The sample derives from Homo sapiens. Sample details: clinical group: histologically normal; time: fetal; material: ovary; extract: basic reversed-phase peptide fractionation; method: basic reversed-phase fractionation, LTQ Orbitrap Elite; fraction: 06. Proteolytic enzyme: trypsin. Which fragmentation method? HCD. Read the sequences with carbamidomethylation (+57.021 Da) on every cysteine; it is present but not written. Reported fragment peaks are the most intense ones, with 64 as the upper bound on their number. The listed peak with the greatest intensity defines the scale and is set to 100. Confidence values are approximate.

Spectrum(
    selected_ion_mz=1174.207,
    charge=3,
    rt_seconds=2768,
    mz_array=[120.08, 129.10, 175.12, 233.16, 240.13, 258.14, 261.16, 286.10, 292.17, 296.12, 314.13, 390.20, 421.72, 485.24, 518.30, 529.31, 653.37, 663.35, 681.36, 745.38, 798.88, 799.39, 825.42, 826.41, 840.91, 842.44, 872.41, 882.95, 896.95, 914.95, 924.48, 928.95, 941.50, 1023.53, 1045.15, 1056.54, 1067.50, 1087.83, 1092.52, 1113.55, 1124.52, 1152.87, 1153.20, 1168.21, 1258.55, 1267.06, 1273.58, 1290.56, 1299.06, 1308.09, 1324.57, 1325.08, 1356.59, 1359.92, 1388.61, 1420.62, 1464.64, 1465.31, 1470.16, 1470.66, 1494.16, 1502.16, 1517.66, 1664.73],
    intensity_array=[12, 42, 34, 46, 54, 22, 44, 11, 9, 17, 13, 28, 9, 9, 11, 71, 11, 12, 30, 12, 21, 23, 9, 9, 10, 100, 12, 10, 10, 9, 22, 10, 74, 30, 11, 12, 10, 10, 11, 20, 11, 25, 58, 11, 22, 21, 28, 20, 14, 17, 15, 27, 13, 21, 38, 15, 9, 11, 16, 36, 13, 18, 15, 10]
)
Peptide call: FLEKYKDSAQRDDM[Oxidation]IFEDCGDVPSEPKER
Confidence: 99%
Mods: oxidation on M14 | Chemical formula: C150H230N40O54S2 | Monoisotopic mass: 3519.5922 Da | Backbone bonds with an ion: 19 of 28 | Species: Homo sapiens | Precursor neutral mass: 3519.599 Da
Annotated peaks:
ion	m/z
y1	175.12
y4	529.31
y6	745.38
y7	842.44
y7^2+	421.72
y8	941.50
y9	1056.54
y10	1113.55
y11	1273.58
y12	1388.61
y13	1517.66
y14	1664.73
y22^2+	1299.06
y23^2+	1356.59
y24^2+	1420.62
y25^2+	1502.16
b2	261.16
b3	390.20
b4	518.30
b5	681.36
b7	924.48
b13^2+	798.88
b14^2+	872.41
b15^2+	928.95
b18^2+	1124.52
b21^2+	1290.56
y7-NH3	825.42
y22-CH4SO^2+	1267.06
y23-CH4SO^2+	1324.57
y25-CH4SO^2+	1470.16
b5-H2O	663.35
a2	233.16
a5	653.37
prec-CH4SO^3+	1152.87
prec-H2O^3+	1168.21
internal-EK-H2O	240.13
internal-EK	258.14
internal-KY	292.17
internal-PSE-H2O	296.12
internal-PSE	314.13
immonium F	120.08
b13^2+ isotope	799.39
prec-CH4SO^3+ isotope	1153.20
y23-CH4SO^2+ isotope	1325.08
y25-CH4SO^2+ isotope	1470.66